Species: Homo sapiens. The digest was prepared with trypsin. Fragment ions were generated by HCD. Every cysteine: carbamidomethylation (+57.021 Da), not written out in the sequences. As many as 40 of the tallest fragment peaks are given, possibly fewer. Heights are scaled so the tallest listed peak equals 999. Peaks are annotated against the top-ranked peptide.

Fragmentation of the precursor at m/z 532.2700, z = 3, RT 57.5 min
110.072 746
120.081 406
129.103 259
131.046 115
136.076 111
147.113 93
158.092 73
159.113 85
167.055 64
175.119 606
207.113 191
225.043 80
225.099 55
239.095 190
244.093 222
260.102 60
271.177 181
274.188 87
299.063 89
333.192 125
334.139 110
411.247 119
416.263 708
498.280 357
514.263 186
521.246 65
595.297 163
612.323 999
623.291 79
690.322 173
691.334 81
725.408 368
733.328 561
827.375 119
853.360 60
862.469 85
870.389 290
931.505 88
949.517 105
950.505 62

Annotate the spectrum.
y5	612.323
immonium H	110.072
y1	175.119
b6	733.328
immonium F	120.081
y6	725.408
y4	498.280
b7	870.389
y5-NH3	595.297
y3	411.247
b1	131.046
y2	274.188
y7	862.469
y1-NH3	158.092
b4	521.246
b2-H2O	260.102
b7-NH3	853.360
int. SH	225.099

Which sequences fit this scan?
#1 (+43.01)-SFSRPDHLNSHVR, probability 99%

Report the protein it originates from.
Myc-associated zinc finger protein (MAZ, P56270), residues 345 to 357.